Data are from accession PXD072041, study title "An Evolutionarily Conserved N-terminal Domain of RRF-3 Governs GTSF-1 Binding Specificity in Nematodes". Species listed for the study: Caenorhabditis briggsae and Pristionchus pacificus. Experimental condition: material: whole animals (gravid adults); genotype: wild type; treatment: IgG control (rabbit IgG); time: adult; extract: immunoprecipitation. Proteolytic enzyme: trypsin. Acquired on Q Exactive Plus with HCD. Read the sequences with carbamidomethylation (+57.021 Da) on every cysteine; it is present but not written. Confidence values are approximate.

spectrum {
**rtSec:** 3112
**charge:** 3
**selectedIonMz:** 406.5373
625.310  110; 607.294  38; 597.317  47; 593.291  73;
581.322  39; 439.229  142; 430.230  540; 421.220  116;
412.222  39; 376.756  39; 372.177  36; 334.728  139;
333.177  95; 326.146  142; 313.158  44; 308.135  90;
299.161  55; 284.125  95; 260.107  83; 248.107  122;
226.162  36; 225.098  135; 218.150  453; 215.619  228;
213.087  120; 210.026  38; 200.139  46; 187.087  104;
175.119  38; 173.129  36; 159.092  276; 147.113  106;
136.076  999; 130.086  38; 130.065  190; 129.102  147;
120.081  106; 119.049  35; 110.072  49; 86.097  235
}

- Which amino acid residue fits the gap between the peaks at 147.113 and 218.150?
  With a residue mass of 71.037, alanine (A) matches the gap of 71.037.

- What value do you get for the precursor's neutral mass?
  1216.590 Da, the result of (m/z minus 1.00728) times 3.

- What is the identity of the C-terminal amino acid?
  Lysine, written K.

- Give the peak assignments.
  147.113 is y1 +K; 218.150 is y2 +A; 333.177 is y3 +D; 430.230 is y4 +P; 215.619 is y4^2; 593.291 is y5 +Y; 225.098 is b2 +SH; 326.146 is b3 +T; 439.229 is b4 +I; 625.310 is b5 +W; 313.158 is b5^2; 129.102 is y1-H2O; 130.086 is y1-NH3; 200.139 is y2-H2O; 412.222 is y4-H2O; 308.135 is b3-H2O; 421.220 is b4-H2O; 607.294 is b5-H2O; 597.317 is a5; 213.087 is internal PD; 284.125 is internal PDA; 86.097 is immonium L/I; 110.072 is immonium H; 136.076 is immonium Y; 159.092 is immonium W

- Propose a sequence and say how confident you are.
  1. SHTIWYPDAK | secure

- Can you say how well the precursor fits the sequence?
  Taking 406.5365 as the calculated m/z, the error equals +2.0 ppm.

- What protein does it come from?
  Complex I-49kD (gas-1, A8X476, Caenorhabditis briggsae), residues 32 to 41; number of other genes with the same peptide: 3.

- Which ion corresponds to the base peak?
  It is immonium Y at m/z 136.076: the immonium ion of tyrosine.